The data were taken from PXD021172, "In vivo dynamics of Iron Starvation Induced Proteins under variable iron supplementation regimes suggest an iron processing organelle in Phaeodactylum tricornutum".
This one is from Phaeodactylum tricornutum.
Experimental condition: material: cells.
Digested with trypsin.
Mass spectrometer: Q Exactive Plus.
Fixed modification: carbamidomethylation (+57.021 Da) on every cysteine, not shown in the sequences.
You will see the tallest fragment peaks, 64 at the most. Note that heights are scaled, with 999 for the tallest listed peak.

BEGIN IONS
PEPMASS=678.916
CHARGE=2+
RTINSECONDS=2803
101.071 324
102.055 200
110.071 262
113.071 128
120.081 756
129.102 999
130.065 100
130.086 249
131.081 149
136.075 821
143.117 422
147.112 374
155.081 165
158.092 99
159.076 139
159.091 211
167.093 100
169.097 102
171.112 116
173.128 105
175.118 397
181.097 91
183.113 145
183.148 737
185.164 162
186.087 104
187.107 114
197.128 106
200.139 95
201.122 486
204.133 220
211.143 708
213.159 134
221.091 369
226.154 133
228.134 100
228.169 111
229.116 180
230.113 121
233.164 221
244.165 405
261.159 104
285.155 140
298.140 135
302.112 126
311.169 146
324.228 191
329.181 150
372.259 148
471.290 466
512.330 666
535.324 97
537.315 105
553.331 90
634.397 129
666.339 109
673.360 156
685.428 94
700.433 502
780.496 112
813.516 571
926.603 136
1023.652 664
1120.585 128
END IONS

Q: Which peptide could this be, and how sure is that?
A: YGIPLLGATVKPK
Reliability: 99%

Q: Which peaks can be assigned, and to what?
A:
129.102: y1-H2O
136.075: imm(Y)
512.330: y10++
1023.652: y10
813.516: y8
700.433: y7
244.165: y2
147.112: y1
221.091: b2
130.086: y1-NH3
324.228: internal-IPL
329.181: internal-GATV
372.259: y3
926.603: y9
226.154: y2-H2O
230.113: internal-GAT
553.331: internal-PLLGAT